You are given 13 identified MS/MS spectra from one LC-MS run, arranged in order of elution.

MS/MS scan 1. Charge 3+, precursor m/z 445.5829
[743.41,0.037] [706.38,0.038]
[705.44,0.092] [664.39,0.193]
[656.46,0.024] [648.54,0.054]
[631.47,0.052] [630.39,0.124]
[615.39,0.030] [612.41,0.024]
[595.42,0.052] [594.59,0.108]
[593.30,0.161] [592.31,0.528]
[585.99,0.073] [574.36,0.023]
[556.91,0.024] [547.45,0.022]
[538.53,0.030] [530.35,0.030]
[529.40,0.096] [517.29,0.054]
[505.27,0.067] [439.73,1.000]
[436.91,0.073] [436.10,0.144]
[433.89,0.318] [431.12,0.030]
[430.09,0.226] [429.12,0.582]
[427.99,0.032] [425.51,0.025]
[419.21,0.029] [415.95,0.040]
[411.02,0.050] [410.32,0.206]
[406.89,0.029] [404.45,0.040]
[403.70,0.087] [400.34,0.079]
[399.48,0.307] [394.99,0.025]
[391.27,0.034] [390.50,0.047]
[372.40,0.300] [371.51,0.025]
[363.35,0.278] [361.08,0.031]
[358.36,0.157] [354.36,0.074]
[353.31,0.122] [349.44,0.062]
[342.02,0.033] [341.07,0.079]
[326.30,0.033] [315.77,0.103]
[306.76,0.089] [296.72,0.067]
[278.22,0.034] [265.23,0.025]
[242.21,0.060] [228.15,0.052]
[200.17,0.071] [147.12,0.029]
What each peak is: 147.12: y1, 278.22: y2, 505.27: y4, 592.31: y5, 705.44: y6, 353.31: y6++, 403.70: y7++, 547.45: y10++, 242.21: b2, 630.39: b6, 315.77: b6++, 743.41: b7, 372.40: b7++, 574.36: y5-H2O, 612.41: b6-H2O, 306.76: b6-H2O++, 363.35: b7-H2O++, 529.40: b5 or b10++, 439.73: precursor-H2O+++, 593.30: y5 M+1, 631.47: b6 M+1, 706.38: y6 M+1
Best hit: LKGTETLSNLMK
Confidence in the match: 0.99
Also possible: none
Formula: C57H103N15O19S
Calculated mass: 1333.7275 Da
Explained intensity: 48%
Species: Eubacterium limosum
Measured neutral mass: 1333.727 Da

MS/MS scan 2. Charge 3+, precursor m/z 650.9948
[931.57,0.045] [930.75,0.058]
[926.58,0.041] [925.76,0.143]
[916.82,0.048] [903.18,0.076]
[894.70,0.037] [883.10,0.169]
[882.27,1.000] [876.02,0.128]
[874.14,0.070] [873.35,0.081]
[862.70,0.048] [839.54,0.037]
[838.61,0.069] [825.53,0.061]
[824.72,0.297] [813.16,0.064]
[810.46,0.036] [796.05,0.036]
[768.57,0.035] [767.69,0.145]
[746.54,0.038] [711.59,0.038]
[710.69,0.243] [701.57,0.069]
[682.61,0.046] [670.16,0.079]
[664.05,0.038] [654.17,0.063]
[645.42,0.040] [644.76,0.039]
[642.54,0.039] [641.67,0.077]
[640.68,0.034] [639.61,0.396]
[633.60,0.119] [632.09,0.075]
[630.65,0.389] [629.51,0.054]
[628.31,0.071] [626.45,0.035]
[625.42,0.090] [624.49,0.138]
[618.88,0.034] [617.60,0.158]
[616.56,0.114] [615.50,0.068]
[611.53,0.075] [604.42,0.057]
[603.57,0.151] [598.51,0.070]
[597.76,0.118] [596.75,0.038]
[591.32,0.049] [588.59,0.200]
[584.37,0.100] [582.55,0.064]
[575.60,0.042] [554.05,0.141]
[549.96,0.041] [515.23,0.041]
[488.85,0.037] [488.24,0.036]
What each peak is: 554.05: y9++, 603.57: y10++, 710.69: y12++, 767.69: y13++, 824.72: y14++, 882.27: y15++, 925.76: y16++, 588.59: y15+++ or y5, 617.60: y16+++ or b11-NH3++
Best hit: TSDNNLTVMHHLEALQK
Confidence in the match: 0.99
Also possible: none
Formula: C82H135N25O28S
Calculated mass: 1949.9629 Da
Explained intensity: 38%
Measured neutral mass: 1949.963 Da

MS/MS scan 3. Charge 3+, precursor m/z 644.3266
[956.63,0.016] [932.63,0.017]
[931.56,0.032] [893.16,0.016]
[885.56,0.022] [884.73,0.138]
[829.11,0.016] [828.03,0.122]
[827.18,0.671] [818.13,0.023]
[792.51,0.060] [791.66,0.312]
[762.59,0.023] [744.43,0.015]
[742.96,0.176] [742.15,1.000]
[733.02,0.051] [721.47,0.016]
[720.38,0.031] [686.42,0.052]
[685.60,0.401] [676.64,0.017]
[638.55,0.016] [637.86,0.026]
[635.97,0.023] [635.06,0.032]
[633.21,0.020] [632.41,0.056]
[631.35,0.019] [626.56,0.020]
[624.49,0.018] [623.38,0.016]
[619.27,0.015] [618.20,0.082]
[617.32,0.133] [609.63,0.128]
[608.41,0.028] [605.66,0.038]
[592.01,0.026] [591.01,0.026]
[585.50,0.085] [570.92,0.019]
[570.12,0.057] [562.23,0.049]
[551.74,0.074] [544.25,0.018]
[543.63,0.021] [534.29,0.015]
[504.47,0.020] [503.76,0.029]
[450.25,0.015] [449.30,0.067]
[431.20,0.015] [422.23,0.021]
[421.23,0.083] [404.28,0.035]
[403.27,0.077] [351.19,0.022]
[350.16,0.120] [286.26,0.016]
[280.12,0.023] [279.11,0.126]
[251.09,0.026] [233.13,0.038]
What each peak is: 503.76: y9++, 585.50: y10++, 685.60: y12++, 742.15: y13++, 791.66: y14++, 827.18: y15++, 884.73: y16++, 279.11: b2, 350.16: b3, 449.30: b4, 562.23: b5, 762.59: b7, 608.41: y6-H2O, 251.09: a2, 421.23: a4, 351.19: b3 M+1, 450.25: b4 M+1
Best hit: YDAVLSLYHDQGHIATK
Confidence in the match: 0.99
Also possible: none
Formula: C87H131N23O27
Calculated mass: 1929.9585 Da
Explained intensity: 64%
Measured neutral mass: 1929.958 Da

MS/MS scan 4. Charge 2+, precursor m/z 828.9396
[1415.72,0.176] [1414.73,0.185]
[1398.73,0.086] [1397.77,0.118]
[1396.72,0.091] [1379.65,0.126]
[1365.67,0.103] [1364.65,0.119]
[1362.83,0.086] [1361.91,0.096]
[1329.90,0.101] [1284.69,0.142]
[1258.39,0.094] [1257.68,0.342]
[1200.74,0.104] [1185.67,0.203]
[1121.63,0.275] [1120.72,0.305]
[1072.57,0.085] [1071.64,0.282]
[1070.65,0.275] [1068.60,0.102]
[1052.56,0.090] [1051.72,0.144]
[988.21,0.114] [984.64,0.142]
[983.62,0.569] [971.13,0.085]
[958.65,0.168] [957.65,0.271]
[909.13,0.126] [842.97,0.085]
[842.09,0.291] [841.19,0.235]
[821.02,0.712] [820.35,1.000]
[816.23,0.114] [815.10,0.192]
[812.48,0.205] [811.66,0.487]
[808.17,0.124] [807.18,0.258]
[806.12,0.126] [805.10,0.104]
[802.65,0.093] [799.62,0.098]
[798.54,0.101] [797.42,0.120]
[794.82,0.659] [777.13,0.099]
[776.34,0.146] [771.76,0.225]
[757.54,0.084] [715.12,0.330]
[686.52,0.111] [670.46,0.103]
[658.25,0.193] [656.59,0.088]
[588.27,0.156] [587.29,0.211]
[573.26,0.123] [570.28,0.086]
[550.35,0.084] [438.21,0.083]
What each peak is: 957.65: y8, 1071.64: y9, 1200.74: y10, 715.12: y12++, 797.42: b7, 1284.69: b11, 1397.77: b12, 1379.65: b12-H2O, 820.35: precursor-H2O++, 958.65: y8 M+1, 1072.57: y9 M+1, 1398.73: b12 M+1
Best hit: DIVEENPTKEELLK
Confidence in the match: 0.99
Also possible: none
Formula: C72H121N17O27
Calculated mass: 1655.8618 Da
Explained intensity: 23%
Measured neutral mass: 1655.865 Da

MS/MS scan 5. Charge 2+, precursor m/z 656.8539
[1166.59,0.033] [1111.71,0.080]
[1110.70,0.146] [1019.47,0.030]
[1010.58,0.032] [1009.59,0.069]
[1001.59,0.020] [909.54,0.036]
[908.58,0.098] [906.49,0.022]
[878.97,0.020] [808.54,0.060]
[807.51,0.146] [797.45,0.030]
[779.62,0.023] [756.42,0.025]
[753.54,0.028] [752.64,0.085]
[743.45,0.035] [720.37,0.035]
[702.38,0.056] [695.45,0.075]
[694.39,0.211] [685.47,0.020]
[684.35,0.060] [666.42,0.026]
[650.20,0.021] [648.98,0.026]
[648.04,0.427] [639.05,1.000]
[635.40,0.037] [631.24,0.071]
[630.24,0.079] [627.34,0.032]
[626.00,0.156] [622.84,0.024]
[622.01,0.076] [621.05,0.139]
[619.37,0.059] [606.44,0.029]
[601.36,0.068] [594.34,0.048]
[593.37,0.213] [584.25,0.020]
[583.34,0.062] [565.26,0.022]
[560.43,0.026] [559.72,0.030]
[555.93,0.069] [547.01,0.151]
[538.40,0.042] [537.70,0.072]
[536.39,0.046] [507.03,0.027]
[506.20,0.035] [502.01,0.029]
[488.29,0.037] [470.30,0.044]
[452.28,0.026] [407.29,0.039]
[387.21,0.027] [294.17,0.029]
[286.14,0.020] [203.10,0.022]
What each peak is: 294.17: y2, 407.29: y3, 536.39: y4, 593.37: y5, 694.39: y6, 807.51: y7, 908.58: y8, 1009.59: y9, 1110.70: y10, 555.93: y10++, 606.44: y11++, 203.10: b2, 506.20: b5, 619.37: b6, 720.37: b7, 906.49: b9, 1019.47: b10, 1166.59: b11, 547.01: y10-H2O++, 286.14: b3-H2O, 387.21: b4-H2O, 488.29: b5-H2O, 601.36: b6-H2O, 702.38: b7-H2O, 1001.59: b10-H2O, 648.04: precursor-H2O++, 594.34: y5 M+1, 695.45: y6 M+1, 808.54: y7 M+1, 909.54: y8 M+1, 1010.58: y9 M+1, 1111.71: y10 M+1
Best hit: TTTTTLTGEIFK
Confidence in the match: 0.99
Also possible: none
Formula: C58H97N13O21
Calculated mass: 1311.6922 Da
Explained intensity: 51%
Species: Eubacterium limosum
Measured neutral mass: 1311.693 Da

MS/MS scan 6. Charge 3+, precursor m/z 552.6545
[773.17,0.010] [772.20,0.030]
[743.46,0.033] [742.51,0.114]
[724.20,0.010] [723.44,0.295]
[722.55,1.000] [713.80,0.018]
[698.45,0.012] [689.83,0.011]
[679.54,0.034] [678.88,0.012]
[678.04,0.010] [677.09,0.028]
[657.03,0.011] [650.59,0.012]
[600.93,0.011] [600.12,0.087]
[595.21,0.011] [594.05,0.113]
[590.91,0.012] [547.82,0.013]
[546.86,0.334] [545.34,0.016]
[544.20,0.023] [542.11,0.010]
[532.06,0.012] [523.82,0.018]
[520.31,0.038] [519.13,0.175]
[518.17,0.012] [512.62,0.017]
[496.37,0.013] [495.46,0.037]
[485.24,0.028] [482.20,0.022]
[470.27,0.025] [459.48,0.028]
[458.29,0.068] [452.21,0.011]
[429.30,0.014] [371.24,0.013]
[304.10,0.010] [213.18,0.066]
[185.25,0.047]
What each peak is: 458.29: y4, 594.05: y11++, 722.55: y14++, 482.20: y14+++, 772.20: y15++, 213.18: b2, 470.27: b5, 600.12: b12++, 185.25: a2, 546.86: precursor-H2O+++, 459.48: y4 M+1
Best hit: IVSGLFAPGDKLPSVR
Confidence in the match: 0.99
Also possible: none
Formula: C76H126N20O21
Calculated mass: 1654.9406 Da
Explained intensity: 62%
Species: Eubacterium limosum
Measured neutral mass: 1654.942 Da

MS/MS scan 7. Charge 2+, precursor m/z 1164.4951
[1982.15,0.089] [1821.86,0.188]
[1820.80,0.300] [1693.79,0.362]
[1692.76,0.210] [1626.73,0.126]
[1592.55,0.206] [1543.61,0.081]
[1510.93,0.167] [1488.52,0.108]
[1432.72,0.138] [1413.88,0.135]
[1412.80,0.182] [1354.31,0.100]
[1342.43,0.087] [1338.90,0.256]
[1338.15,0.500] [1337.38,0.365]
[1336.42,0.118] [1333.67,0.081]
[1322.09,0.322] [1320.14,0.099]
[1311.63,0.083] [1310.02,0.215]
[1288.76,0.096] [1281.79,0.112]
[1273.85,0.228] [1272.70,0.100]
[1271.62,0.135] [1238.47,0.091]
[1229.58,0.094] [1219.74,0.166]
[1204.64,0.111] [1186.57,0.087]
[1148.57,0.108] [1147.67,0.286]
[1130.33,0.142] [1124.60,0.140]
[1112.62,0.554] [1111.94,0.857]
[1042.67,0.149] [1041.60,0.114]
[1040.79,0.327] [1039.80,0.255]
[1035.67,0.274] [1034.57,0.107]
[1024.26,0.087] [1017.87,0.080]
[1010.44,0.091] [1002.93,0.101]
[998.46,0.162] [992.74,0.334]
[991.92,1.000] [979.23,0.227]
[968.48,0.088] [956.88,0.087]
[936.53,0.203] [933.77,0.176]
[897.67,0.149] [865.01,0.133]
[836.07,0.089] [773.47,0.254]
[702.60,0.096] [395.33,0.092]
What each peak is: 702.60: y8, 773.47: y9, 936.53: y10, 1124.60: y12, 1271.62: y13, 1692.76: y16, 1820.80: y17, 1002.93: y19++, 395.33: b3, 1204.64: b9, 1626.73: b13, 1186.57: b9-H2O, 1272.70: y13 M+1, 1821.86: y17 M+1
Best hit: YC(+57.02)AIQTC(+57.02)C(+57.02)FSTYAEGGGGLGR
Confidence in the match: 0.99
Also possible: none
Formula: C97H146N28O33S3
Calculated mass: 2326.9769 Da
Explained intensity: 17%
Species: Eubacterium limosum
Measured neutral mass: 2326.976 Da

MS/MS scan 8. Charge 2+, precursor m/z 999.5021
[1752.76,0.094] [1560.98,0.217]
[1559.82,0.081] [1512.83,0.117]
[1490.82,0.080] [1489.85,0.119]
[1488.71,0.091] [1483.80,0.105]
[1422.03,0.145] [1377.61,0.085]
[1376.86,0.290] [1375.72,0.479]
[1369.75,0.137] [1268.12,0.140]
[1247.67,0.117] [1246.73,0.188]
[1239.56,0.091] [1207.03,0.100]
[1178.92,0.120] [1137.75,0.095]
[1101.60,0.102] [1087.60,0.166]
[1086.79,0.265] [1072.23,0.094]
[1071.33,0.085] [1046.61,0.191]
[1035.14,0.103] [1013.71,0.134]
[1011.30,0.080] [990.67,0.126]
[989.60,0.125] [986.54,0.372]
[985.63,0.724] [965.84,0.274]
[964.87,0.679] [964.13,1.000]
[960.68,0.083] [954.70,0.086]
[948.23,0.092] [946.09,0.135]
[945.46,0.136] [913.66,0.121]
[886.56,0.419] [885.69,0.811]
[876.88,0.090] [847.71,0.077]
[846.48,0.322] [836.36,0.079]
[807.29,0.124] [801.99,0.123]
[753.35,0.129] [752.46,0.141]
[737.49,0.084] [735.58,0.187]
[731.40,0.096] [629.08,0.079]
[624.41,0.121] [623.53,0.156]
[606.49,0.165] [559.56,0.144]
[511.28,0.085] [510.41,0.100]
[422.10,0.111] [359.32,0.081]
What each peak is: 359.32: y3, 559.56: y5, 985.63: y9, 1086.79: y10, 1246.73: y11, 1375.72: y12, 1488.71: y13, 1559.82: y14, 885.69: y16++, 510.41: b5, 623.53: b6, 752.46: b7, 1013.71: b9, 1239.56: b11, 606.49: b6-NH3, 735.58: b7-NH3, 990.67: precursor-H2O++, 986.54: y9 M+1, 1087.60: y10 M+1, 1247.67: y11 M+1, 1376.86: y12 M+1
Best hit: NNPLALEC(+57.02)TPETVAEIAR
Confidence in the match: 0.99
Also possible: none
Formula: C84H140N24O30S
Calculated mass: 1996.9888 Da
Explained intensity: 42%
Measured neutral mass: 1996.990 Da

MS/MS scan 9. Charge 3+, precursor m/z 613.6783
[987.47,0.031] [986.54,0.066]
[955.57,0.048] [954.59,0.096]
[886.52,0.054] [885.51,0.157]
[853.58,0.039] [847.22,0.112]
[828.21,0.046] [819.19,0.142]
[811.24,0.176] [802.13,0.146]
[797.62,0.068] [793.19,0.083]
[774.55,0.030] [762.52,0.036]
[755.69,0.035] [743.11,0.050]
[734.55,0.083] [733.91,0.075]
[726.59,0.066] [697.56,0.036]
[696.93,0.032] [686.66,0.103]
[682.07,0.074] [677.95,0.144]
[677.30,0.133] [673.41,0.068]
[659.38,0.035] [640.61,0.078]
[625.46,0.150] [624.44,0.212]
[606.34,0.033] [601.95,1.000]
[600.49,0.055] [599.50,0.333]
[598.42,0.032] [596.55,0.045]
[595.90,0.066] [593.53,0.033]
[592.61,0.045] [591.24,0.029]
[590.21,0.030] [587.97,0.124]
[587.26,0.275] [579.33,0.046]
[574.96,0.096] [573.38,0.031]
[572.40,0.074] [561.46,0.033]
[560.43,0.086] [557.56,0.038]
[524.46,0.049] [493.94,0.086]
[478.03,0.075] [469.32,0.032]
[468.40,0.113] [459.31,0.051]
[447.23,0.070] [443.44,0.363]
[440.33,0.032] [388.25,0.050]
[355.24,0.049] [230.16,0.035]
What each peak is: 447.23: y4, 560.43: y5, 659.38: y6, 885.51: y8, 443.44: y8++, 986.54: y9, 493.94: y9++, 686.66: y13++, 743.11: y14++, 355.24: b4, 468.40: b5, 624.44: b7, 853.58: b9, 954.59: b10, 696.93: b14++, 847.22: b17++, 599.50: y11-H2O++, 819.19: y16-H2O++, 469.32: b5 M+1, 561.46: y5 M+1, 886.52: y8 M+1, 955.57: b10 M+1, 987.47: y9 M+1
Best hit: ALGLLGVTQTPEVLDNAK
Confidence in the match: 0.99
Also possible: none
Formula: C81H139N21O27
Calculated mass: 1838.0149 Da
Explained intensity: 38%
Measured neutral mass: 1838.013 Da

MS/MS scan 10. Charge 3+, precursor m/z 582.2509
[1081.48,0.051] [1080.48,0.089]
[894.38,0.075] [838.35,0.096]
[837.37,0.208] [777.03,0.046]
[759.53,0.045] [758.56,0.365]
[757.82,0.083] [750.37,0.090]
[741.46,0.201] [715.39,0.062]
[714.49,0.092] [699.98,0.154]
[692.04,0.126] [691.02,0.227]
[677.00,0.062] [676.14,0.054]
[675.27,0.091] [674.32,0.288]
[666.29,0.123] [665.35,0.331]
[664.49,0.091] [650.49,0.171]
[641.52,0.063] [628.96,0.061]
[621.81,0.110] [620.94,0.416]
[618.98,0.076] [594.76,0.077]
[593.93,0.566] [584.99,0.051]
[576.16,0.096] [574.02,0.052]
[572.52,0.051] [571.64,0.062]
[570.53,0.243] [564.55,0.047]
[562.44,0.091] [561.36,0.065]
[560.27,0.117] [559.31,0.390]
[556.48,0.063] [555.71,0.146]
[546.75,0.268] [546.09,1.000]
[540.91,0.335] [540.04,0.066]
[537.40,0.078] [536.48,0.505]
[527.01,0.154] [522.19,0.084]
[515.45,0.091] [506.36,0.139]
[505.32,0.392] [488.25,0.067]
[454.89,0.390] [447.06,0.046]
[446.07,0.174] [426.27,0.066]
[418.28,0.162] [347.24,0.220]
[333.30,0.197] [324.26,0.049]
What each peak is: 347.24: y3, 418.28: y4, 505.32: y5, 665.35: y6, 333.30: y6++, 426.27: y7++, 454.89: y8++, 536.48: y9++, 593.93: y10++, 650.49: y11++, 559.31: b5, 674.32: b6, 837.37: b7, 894.38: b8, 1080.48: b9, 540.91: b9++, 620.94: b10++, 664.49: b11++, 699.98: b12++, 750.37: b13++, 488.25: y5-NH3, 691.02: b12-H2O++, 741.46: b13-H2O++, 777.03: b14-H2O++, 506.36: y5 M+1, 560.27: b5 M+1, 666.29: y6 M+1, 675.27: b6 M+1, 838.35: b7 M+1, 1081.48: b9 M+1
Best hit: SGDWLDYGWC(+57.02)SATAR
Confidence in the match: 0.99
Also possible: none
Formula: C76H105N21O25S
Calculated mass: 1743.7311 Da
Explained intensity: 60%
Measured neutral mass: 1743.731 Da

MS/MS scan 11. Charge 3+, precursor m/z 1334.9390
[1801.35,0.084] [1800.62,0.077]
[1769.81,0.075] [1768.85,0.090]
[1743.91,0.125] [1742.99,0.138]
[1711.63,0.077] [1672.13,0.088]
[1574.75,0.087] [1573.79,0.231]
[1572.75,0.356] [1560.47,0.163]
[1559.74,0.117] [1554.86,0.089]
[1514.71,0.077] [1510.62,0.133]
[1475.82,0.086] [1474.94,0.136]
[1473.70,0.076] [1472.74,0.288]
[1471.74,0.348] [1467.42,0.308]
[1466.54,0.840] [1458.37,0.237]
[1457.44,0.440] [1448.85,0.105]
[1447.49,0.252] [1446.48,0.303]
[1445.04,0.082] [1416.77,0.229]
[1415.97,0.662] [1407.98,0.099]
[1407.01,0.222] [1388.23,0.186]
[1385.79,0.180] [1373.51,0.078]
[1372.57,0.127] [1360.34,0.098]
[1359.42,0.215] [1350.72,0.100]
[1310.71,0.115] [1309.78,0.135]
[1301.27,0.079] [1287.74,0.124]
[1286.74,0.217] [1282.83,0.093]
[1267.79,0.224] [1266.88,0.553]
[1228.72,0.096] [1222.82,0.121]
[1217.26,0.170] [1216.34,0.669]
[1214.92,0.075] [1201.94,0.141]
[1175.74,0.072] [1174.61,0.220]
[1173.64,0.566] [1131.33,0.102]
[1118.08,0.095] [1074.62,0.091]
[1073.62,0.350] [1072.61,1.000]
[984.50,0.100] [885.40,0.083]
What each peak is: 1072.61: y10, 1173.64: y11, 1286.74: y12, 1385.79: y13, 1742.99: y16, 1118.08: y20++, 1216.34: y22++, 1266.88: y23++, 1388.23: y26++, 1559.74: y29++, 1711.63: y32++, 885.40: b8, 984.50: b9, 1228.72: b11, 1372.57: b13, 1471.74: b14, 1572.75: b15, 1768.85: b17, 1131.33: b21++, 1309.78: b24++, 1359.42: b25++, 1415.97: b26++, 1466.54: b27++, 1672.13: b31++, 1800.62: b34++, 1554.86: b15-H2O, 1457.44: b27-H2O++, 1174.61: y11 M+1, 1287.74: y12 M+1, 1373.51: b13 M+1, 1472.74: b14 M+1, 1573.79: b15 M+1, 1743.91: y16 M+1, 1769.81: b17 M+1
Best hit: HC(+57.02)GNIFGVVEDSGVTPVC(+57.02)C(+57.02)GDPMEVLTPNTVDAAQEK
Confidence in the match: 0.90
Also possible: none
Formula: C167H264N46O60S4
Calculated mass: 4001.7904 Da
Explained intensity: 67%
Measured neutral mass: 4001.795 Da

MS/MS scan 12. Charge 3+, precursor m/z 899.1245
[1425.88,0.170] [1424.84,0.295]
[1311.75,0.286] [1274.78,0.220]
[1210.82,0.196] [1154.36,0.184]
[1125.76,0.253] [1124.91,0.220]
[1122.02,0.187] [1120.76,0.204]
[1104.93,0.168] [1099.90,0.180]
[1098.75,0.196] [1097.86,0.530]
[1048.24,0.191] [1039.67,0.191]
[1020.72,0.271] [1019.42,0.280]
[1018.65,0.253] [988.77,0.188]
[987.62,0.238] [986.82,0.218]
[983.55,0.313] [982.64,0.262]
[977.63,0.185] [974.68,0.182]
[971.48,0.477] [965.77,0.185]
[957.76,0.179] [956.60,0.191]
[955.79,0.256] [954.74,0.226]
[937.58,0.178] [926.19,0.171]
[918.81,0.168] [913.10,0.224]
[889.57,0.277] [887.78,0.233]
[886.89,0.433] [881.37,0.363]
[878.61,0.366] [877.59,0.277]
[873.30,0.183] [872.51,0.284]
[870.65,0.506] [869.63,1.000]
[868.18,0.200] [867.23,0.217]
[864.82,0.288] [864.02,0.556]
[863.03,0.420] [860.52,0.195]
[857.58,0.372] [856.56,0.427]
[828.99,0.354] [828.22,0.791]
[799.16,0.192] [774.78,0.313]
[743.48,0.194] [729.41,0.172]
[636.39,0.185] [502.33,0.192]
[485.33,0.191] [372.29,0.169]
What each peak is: 502.33: y4, 743.48: y7, 856.56: y8, 1019.42: y9, 863.03: y16++, 1020.72: y19++, 971.48: b9, 1048.24: b20++, 1097.86: b21++, 1154.36: b22++, 1210.82: b23++, 485.33: y4-NH3, 372.29: y7++ or y3-NH3
Best hit: QNDIANTTLSSC(+57.02)LNSGYLAAVLLEK
Confidence in the match: 0.90
Also possible: none
Formula: C115H191N31O41S
Calculated mass: 2694.3534 Da
Explained intensity: 21%
Measured neutral mass: 2694.352 Da

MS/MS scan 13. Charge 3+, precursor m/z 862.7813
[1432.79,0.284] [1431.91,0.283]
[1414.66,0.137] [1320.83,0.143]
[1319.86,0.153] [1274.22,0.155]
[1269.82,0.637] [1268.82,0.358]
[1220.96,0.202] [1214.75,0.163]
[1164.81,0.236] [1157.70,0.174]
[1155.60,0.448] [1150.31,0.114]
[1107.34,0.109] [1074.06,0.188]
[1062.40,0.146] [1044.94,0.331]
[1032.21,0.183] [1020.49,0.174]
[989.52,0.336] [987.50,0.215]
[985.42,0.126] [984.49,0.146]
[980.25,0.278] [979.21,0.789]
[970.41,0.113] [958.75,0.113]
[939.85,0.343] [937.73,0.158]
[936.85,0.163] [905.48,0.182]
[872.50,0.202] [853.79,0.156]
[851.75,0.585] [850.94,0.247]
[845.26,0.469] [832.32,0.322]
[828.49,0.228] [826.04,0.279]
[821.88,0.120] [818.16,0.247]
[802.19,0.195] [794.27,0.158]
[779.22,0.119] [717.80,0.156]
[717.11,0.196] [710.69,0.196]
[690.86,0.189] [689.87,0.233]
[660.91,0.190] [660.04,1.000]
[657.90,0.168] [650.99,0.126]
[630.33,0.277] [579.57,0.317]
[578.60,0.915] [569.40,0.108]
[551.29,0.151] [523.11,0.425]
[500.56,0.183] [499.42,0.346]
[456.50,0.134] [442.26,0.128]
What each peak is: 499.42: y5, 630.33: y6, 872.50: y8, 987.50: y9, 1155.60: y11, 578.60: y11++, 660.04: y12++, 802.19: y15++, 851.75: y16++, 936.85: y18++, 442.26: b5, 984.49: b10, 1268.82: b13, 1431.91: b14, 979.21: b19++, 1044.94: b20++, 1220.96: b24++, 1432.79: b14 M+1
Best hit: AADALSWGLVNAVYPADELMPAALK
Confidence in the match: 0.90
Also possible: none
Formula: C118H184N28O35S
Calculated mass: 2585.3200 Da
Explained intensity: 42%
Measured neutral mass: 2585.322 Da

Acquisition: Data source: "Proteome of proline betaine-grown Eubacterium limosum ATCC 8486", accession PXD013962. Species: Eubacterium limosum. The study asks which enzymes let the human gut acetogen Eubacterium limosum demethylate proline betaine to N-methyl proline. Cells grown on defined medium with proline betaine were profiled by proteomics, and the proteomes were compared with lactate-grown cells to find the proline betaine:tetrahydrofolate methyltransferase system. Conditions of this sample: strain: ATCC 8486; material: cells; medium: defined medium with 50 mM proline betaine; treatment: growth substrate proline betaine. The protein sample was treated with trypsin for digestion. Instrument used: Orbitrap Fusion. Fragment m/z values are accurate only to about 0.5.